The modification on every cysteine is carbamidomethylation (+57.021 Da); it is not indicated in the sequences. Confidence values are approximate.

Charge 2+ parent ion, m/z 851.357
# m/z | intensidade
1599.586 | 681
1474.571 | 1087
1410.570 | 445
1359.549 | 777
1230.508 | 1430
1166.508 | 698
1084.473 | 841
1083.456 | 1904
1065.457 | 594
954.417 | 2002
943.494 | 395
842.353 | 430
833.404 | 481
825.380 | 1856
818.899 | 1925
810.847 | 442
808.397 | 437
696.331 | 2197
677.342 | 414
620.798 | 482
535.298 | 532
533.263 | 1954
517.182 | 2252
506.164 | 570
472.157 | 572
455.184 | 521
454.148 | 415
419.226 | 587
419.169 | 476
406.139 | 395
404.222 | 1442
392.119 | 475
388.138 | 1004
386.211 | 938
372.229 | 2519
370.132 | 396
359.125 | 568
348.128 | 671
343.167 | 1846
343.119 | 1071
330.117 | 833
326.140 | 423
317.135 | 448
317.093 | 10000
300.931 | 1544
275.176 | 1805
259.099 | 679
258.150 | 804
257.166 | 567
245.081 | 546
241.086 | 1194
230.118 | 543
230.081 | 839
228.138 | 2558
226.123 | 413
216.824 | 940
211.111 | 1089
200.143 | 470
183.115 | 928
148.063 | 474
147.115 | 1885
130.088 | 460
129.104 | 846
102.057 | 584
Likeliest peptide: LNDEM(+15.99)EEEYEEQK
Certainty: 99%
Other possibilities: none
PTMs: oxidation on M5
Chemical formula: C69H104N16O32S
Theoretical neutral mass: 1700.6723 Da
Share of listed intensity explained: 50%
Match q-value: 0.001
From protein: Cell division protein SepF (sepF, A0A1D2LWH4)
Precursor neutral mass: 1700.699 Da
Order taken from the database: L1-N2
Assignments:
m/z 102.057: Imm-E
m/z 129.104: y(1)-H2O
m/z 130.088: y(1)-NH3
m/z 147.115: y(1)
m/z 200.143: a(2)
m/z 211.111: b(2)-NH3
m/z 228.138: b(2)
m/z 257.166: y(2)-H2O
m/z 258.150: y(2)-NH3
m/z 275.176: y(2)
m/z 326.140: b(3)-NH3
m/z 343.167: b(3)
m/z 359.125: internal NDE
m/z 370.132: internal EEE-H2O
m/z 386.211: y(3)-H2O
m/z 388.138: internal EEE
m/z 392.119: internal DEM(+15.99)
m/z 404.222: y(3)
m/z 455.184: b(4)-NH3
m/z 506.164: internal NDEM(+15.99)
m/z 533.263: y(4)
m/z 696.331: y(5)
m/z 825.380: y(6)
m/z 842.353: precursor-H2O²⁺
m/z 954.417: y(7)
m/z 1065.457: y(8)-H2O
m/z 1083.456: y(8)
m/z 1166.508: y(9)-CH4SO
m/z 1230.508: y(9)
m/z 1359.549: y(10)
m/z 1410.570: y(11)-CH4SO
m/z 1474.571: y(11)

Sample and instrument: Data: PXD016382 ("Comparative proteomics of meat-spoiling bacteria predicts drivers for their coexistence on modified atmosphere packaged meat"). Sample details: material: bacterial cells; medium: meat simulation medium; time: exponential growth phase. Protease for the digest: trypsin. Spectra from Q Exactive HF-X, fragmentation method HCD.